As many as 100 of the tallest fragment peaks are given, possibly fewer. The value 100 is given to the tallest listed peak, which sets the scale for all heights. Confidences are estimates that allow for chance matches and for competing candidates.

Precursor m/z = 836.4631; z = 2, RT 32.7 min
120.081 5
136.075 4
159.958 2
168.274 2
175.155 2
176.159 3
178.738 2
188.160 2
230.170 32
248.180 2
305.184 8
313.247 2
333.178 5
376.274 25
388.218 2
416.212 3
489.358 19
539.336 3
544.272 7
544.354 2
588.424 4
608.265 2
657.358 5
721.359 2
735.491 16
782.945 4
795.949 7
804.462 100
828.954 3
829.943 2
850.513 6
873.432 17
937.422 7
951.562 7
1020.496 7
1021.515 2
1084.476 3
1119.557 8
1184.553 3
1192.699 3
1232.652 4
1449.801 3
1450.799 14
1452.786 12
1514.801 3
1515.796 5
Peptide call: (+229.16)-CM(+15.99)QLTDFVLK(+229.16)
Confidence in the match: 99%
Formula: C69[13C]8H128N14[15N]2O20S2
Precursor mass error: -1.5 ppm
Explained intensity: 77%
Source protein: Large ribosomal subunit protein eL14 (RPL14, A0A8V0Z4Q7)
Location: 63-72
Taxon: Gallus gallus
Order not fixed by the main ion series: none
Peak identities: y1+ (376.274); y2+ (489.358); y3+ (588.424); y4+ (735.491); y5+ (850.513); y6+ (951.562); y8+ (1192.699); b1+ (333.178); b3+ (608.265); b4+ (721.359); b6+ (937.422); b7+ (1084.476); b2-CH4SO+ (416.212); b3-CH4SO+ (544.272); b4-CH4SO+ (657.358); b6-CH4SO+ (873.432); b7-CH4SO+ (1020.496); b8-CH4SO+ (1119.557); b9-CH4SO+ (1232.652); a1+ (305.184); precursor-CH4SO++ (804.462); Imm-F (120.081); cleaved tag (230.170)

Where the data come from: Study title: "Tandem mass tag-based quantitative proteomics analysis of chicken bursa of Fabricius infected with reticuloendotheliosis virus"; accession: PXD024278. Sample organism: Gallus gallus. Recorded for this sample: strain: specific-pathogen-free chicken; material: bursa of Fabricius; fraction: 5. The proteins were cleaved with trypsin. Run on Q Exactive Plus, fragmented with HCD.